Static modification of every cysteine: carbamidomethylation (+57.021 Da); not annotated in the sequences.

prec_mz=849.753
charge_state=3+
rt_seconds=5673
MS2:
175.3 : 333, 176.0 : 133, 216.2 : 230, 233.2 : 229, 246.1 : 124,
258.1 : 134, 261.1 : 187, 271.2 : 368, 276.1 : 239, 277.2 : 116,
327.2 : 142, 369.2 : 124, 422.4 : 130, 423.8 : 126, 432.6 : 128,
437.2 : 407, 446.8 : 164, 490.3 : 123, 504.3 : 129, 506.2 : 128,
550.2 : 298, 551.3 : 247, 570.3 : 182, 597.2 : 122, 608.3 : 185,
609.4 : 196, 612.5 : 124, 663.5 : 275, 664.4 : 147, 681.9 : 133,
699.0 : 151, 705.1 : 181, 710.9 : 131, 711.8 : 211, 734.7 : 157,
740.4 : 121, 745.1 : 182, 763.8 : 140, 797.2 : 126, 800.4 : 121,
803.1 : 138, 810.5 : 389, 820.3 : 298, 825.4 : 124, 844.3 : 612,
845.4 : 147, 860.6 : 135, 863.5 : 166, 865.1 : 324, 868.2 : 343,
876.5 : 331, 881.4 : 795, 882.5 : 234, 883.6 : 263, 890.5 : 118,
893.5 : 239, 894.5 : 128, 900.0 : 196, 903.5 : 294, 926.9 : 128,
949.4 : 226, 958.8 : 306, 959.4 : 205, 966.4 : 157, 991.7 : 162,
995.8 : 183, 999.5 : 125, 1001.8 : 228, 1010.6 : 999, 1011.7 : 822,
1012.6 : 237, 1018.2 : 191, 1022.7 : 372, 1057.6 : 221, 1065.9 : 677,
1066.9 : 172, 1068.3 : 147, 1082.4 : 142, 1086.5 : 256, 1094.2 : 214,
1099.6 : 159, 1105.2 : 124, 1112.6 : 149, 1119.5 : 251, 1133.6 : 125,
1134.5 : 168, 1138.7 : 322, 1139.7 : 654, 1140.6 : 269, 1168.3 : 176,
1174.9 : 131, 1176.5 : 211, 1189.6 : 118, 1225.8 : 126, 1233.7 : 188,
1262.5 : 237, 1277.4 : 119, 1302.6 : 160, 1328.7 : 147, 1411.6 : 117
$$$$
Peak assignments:
m/z 175.3: y1
m/z 437.2: y3
m/z 663.5: y5
m/z 810.5: y6
m/z 881.4: y7
m/z 1010.6: y8
m/z 1138.7: y9
m/z 893.5: y14²⁺
m/z 1065.9: y17²⁺
m/z 271.2: b2
m/z 890.5: b7
m/z 1133.6: b9
m/z 1262.5: b10
m/z 999.5: b16²⁺
m/z 863.5: y7-H2O
m/z 860.6: b14-H2O²⁺
m/z 664.4: y5 isotope
m/z 882.5: y7 isotope
Match: (+27.99)-IEFSKEQQDEFKEAFLLFDR
How sure: leaning, 80%

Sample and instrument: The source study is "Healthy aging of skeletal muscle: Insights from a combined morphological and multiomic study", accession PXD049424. The sample material stems from Homo sapiens. Experimental condition: material: skeletal muscle biopsy; clinical group: healthy (no neuromuscular disorder); extract: whole tissue protein lysate, tryptic digest. enzyme=trypsin. MS2 spectra: HCD, acquired on Orbitrap Fusion Lumos. Low-resolution MS/MS; allow 0.5 m/z on fragment masses.